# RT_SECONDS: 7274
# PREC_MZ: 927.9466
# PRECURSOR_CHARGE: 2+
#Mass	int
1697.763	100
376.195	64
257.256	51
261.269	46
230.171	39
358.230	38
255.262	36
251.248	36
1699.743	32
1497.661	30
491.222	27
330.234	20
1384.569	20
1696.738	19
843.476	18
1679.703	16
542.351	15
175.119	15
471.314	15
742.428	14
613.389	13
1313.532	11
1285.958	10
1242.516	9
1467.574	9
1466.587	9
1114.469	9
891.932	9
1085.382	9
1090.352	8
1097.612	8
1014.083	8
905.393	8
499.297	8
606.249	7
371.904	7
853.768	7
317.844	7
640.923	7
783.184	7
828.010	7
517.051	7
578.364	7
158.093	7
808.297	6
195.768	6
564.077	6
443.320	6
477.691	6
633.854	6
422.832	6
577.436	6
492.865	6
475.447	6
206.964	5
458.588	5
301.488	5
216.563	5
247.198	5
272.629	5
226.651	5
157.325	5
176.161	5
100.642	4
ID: [TMT6plex]-QLAAETQMFDDGSGR, 99%
PTMs: a TMT 6/10/11-plex tag on the N-terminus
Formula: C74[13C]4H124N21[15N]O28S
Error: +0.3 ppm
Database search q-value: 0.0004
Order not shown by the fragments: Q7-F9, G12-G14
Fragment ions:
376.195: y4
230.171: tag ion
358.230: b1
1497.661: y14
491.222: y5
330.234: a1
1384.569: y13
843.476: b6
542.351: b3
175.119: y1
471.314: b2
742.428: b5
613.389: b4
1313.532: y12
1242.516: y11
606.249: y6
158.093: y1-NH3
443.320: a2

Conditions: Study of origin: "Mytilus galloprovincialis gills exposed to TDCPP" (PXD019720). This sample is of Mytilus galloprovincialis origin. Cleaved with trypsin. Instrument = LTQ Orbitrap Elite.